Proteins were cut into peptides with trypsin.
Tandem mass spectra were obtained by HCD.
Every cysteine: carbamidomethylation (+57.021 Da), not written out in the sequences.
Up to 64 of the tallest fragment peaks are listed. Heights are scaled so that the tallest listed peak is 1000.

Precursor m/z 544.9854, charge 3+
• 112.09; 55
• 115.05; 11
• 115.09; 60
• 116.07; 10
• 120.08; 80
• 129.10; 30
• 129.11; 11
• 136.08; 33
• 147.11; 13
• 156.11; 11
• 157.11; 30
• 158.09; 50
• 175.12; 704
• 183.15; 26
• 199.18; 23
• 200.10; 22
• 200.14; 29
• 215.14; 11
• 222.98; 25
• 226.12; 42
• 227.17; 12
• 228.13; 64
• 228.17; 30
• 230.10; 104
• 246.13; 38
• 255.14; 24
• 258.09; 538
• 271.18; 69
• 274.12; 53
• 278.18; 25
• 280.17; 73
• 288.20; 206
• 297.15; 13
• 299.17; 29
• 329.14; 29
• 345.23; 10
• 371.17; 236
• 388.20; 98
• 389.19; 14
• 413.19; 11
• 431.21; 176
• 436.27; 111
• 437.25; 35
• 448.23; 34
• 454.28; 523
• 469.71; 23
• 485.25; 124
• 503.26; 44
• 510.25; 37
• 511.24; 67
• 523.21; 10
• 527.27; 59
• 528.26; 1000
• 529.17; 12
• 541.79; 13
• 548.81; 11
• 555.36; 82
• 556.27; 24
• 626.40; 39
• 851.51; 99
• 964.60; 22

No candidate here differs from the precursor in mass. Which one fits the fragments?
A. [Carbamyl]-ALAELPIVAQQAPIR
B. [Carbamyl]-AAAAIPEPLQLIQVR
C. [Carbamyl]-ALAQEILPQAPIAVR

C, sequence [Carbamyl]-ALAQEILPQAPIAVR. Matches (b and y ions) = 5 for A, 2 for B and 11 for C.

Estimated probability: 99%
Peak annotations: imm. R-NH3 at 112.09, b1+ at 115.05, imm. R at 129.11, y1-H2O+ at 157.11, y1-NH3+ at 158.09, y1+ at 175.12, a2+ at 200.14, b2+ at 228.13, a3+ at 271.18, y5++ at 278.18, int. PQA at 297.15, b3+ at 299.17, int. AQE at 329.14, y3+ at 345.23, y5+ at 555.36, b5+ at 556.27, y6+ at 626.40, y8+ at 851.51, y9+ at 964.60